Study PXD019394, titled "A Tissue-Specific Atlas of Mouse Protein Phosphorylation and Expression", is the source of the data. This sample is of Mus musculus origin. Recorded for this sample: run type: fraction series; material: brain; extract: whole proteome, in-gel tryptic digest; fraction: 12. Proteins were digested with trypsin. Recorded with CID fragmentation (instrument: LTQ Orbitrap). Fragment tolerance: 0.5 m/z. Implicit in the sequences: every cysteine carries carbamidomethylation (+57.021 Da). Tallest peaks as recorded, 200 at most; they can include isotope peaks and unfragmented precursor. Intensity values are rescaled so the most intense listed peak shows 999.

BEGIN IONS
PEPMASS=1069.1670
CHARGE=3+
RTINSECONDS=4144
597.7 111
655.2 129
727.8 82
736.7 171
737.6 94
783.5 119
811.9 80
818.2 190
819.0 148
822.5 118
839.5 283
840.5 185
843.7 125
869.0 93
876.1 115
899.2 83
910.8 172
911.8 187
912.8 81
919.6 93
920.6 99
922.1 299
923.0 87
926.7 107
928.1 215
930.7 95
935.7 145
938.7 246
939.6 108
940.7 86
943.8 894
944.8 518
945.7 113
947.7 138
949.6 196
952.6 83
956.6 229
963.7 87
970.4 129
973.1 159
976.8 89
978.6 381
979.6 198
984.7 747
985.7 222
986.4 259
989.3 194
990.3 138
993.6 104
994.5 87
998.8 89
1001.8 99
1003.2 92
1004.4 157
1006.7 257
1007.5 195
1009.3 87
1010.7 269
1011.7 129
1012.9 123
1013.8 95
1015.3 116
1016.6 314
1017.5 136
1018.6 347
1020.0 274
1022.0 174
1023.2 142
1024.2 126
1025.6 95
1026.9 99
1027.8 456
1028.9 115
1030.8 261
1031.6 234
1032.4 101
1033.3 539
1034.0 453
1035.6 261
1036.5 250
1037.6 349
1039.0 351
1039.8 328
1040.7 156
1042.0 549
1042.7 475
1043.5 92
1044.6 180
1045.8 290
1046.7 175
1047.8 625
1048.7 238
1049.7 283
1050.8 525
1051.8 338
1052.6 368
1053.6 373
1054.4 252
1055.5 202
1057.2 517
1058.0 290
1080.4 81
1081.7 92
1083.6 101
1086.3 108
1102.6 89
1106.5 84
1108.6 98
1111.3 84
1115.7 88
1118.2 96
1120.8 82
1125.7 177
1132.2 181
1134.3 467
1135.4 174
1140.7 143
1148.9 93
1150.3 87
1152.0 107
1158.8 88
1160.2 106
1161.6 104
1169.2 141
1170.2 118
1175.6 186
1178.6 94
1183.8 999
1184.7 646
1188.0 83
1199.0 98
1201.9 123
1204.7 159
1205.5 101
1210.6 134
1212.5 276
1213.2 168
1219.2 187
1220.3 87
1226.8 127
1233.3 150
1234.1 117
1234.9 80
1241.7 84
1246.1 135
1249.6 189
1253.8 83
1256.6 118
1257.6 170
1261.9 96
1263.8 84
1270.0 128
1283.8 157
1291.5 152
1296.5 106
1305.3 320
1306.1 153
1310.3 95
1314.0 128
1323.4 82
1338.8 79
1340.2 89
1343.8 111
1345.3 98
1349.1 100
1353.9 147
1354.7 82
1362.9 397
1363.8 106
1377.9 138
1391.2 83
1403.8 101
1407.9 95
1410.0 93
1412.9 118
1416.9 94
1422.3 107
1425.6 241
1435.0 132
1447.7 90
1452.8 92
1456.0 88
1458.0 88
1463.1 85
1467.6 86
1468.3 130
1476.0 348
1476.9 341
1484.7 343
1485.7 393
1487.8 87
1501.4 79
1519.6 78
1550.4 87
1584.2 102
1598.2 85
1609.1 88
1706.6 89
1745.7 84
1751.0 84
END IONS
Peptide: LHISPDRVYIN[Deamidated]YYDM[Oxidation]NAANVGWNGSTFA
Estimated confidence: about even
Could also be: LHISPDRVYINYYDM[Oxidation]N[Deamidated]AANVGWNGSTFA [less likely]; LHISPDRVYINYYDM[Oxidation]NAANVGWN[Deamidated]GSTFA [less likely]; LHISPDRVYINYYDM[Oxidation]NAANVGWNGSTFA isolated at M+1 [less likely]
Fragment matches (first sequence): 1183.8 -> b20^2, 1042.0 -> b17^2, 1134.3 -> b19^2, 1362.9 -> b23^2, 1052.6 -> y10, 1039.8 -> b27^3, 839.5 -> y8, 1006.7 -> b16^2, 949.6 -> b15^2, 840.5 -> y8 iso1, 876.1 -> b14^2, 1081.7 -> b9, 1751.0 -> b14, 1391.2 -> b24^2